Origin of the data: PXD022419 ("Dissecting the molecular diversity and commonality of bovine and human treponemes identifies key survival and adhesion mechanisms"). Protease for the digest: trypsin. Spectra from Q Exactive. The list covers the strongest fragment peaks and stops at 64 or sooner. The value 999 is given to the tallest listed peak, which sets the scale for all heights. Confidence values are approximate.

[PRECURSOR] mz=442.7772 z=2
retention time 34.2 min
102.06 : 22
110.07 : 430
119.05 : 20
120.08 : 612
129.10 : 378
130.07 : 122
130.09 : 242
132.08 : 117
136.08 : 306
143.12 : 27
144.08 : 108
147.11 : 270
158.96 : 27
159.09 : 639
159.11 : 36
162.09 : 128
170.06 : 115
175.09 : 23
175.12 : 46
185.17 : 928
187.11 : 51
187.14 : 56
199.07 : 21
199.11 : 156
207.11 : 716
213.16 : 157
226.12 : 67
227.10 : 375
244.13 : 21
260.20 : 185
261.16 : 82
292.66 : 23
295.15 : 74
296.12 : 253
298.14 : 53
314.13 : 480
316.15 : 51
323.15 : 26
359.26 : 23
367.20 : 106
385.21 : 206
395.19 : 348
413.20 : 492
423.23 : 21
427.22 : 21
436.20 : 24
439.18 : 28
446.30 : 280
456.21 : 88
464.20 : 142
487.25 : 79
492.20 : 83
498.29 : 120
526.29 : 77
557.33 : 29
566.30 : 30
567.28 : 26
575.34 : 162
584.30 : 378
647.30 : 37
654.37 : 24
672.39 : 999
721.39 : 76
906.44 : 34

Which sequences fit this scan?
VLPESVIK
Probability: 99%
Alternative assignments: none

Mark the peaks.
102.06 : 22 imm(E)
110.07 : 430 unknown
119.05 : 20 unknown
120.08 : 612 unknown
129.10 : 378 y(1)-H2O
130.07 : 122 unknown
130.09 : 242 y(1)-NH3
132.08 : 117 unknown
136.08 : 306 unknown
143.12 : 27 unknown
144.08 : 108 unknown
147.11 : 270 y(1)
158.96 : 27 unknown
159.09 : 639 unknown
159.11 : 36 unknown
162.09 : 128 unknown
170.06 : 115 unknown
175.09 : 23 unknown
175.12 : 46 unknown
185.17 : 928 a(2)
187.11 : 51 unknown
187.14 : 56 unknown
199.07 : 21 unknown
199.11 : 156 unknown
207.11 : 716 unknown
213.16 : 157 b(2)
226.12 : 67 unknown
227.10 : 375 unknown
244.13 : 21 unknown
260.20 : 185 y(2)
261.16 : 82 unknown
292.66 : 23 unknown
295.15 : 74 unknown
296.12 : 253 int PES-H2O
298.14 : 53 int ESV-H2O
314.13 : 480 int PES
316.15 : 51 int ESV
323.15 : 26 unknown
359.26 : 23 y(3)
367.20 : 106 unknown
385.21 : 206 unknown
395.19 : 348 unknown
413.20 : 492 int PESV
423.23 : 21 unknown
427.22 : 21 int LPES
436.20 : 24 unknown
439.18 : 28 unknown
446.30 : 280 y(4)
456.21 : 88 unknown
464.20 : 142 unknown
487.25 : 79 unknown
492.20 : 83 unknown
498.29 : 120 a(5)
526.29 : 77 b(5)
557.33 : 29 y(5)-H2O
566.30 : 30 unknown
567.28 : 26 unknown
575.34 : 162 y(5)
584.30 : 378 unknown
647.30 : 37 unknown
654.37 : 24 unknown
672.39 : 999 y(6)
721.39 : 76 unknown
906.44 : 34 unknown

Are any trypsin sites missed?
No missed sites.

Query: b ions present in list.
b2 and b5.

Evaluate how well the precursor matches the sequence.
m/z (calc) = 442.7762; error = +2.2 ppm.